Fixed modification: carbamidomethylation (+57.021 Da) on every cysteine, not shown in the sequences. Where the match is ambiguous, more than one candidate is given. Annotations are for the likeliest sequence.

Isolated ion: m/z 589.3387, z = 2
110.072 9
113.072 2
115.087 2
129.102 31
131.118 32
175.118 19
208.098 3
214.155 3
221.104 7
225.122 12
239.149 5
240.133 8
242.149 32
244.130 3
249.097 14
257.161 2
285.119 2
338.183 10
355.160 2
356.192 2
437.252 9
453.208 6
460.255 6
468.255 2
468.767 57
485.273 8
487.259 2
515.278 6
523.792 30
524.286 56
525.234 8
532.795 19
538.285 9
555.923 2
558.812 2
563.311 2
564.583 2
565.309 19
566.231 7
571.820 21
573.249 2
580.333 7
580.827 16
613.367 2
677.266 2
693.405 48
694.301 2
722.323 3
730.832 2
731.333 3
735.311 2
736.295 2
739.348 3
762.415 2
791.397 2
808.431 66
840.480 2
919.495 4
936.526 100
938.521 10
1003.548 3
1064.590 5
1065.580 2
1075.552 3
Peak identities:
175.118 → y1
338.183 → y2
437.252 → y3
565.309 → y4
693.405 → y5
808.431 → y6
936.526 → y7
468.767 → y7 2+
1064.590 → y8
532.795 → y8 2+
242.149 → b2
485.273 → b4
613.367 → b5
1003.548 → b8
791.397 → y6-NH3
919.495 → y7-NH3
460.255 → y7-NH3 2+
523.792 → y8-H2O 2+
524.286 → y8-NH3 2+
225.122 → b2-NH3
214.155 → a2
580.333 → precursor-H2O 2+
580.827 → precursor-NH3 2+
244.130 → internal-KD
257.161 → internal-QK
Rank 1: LQKDKQVYR
Reliability: confident
Next best: none
Molecular formula: C52H88N16O15 | Error: +1.1 ppm | Matched intensity: 71% | Bonds covered: 8 of 8 | Organism: Homo sapiens | Neutral mass: 1176.663 Da

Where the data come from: Taxon: Homo sapiens. The sample: strain: HCC1143; material: cells; extract: HLA class I bound peptides (immunoprecipitation); method: Q Exactive. The data were collected using HCD fragmentation.